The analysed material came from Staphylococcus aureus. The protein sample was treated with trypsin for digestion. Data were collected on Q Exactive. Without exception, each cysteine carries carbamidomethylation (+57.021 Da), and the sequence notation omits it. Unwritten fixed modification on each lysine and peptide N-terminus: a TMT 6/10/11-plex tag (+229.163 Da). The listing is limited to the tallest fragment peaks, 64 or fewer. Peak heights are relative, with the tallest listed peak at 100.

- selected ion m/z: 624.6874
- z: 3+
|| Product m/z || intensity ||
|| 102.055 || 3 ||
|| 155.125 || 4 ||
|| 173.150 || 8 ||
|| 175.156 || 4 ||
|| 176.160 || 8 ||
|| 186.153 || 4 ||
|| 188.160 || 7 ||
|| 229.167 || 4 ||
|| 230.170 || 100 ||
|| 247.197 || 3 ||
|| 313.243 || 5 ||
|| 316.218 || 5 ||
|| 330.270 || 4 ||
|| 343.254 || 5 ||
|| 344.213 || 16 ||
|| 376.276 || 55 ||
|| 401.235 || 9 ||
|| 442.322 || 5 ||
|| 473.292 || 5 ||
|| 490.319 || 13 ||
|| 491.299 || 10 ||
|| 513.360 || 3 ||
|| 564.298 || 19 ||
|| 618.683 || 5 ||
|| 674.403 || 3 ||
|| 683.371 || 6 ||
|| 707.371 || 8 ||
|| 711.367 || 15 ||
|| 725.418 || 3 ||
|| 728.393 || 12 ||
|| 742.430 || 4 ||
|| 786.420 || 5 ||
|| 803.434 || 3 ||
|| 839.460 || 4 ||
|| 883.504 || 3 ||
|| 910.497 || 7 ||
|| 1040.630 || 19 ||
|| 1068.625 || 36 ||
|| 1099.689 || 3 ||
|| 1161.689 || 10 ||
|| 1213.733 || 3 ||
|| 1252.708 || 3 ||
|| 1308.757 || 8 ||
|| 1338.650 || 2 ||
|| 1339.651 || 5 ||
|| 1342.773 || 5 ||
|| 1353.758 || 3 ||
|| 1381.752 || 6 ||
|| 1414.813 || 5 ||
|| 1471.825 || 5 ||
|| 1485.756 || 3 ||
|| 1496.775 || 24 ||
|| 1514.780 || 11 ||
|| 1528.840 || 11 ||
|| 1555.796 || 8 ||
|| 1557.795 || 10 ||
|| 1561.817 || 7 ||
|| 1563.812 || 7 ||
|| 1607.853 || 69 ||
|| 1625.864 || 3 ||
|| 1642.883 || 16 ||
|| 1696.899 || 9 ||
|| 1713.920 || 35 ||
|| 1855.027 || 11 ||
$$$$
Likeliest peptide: NGYFKPSEDK
Match confidence: very strong
Not ruled out: -
Mods: only the fixed ones
Mass error: +0.3 ppm
Matched intensity: 54%
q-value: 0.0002
Precursor neutral mass: 1871.040 Da
Stretches of unproven order: none
Ions assigned: 376.276 (y1), 491.299 (y2), 707.371 (y4), 1161.689 (y6), 1308.757 (y7), 1471.825 (y8), 1528.840 (y9), 344.213 (b1), 401.235 (b2), 564.298 (b3), 711.367 (b4), 1068.625 (b5), 1252.708 (b7), 1381.752 (b8), 1496.775 (b9), 473.292 (y2-H2O), 786.420 (y5-H2O), 316.218 (a1), 683.371 (a4), 1040.630 (a5), 1353.758 (a8), 618.683 (prec-H2O+++), 725.418 (int(GYFK)), 102.055 (immonium E), 230.170 (tag ion)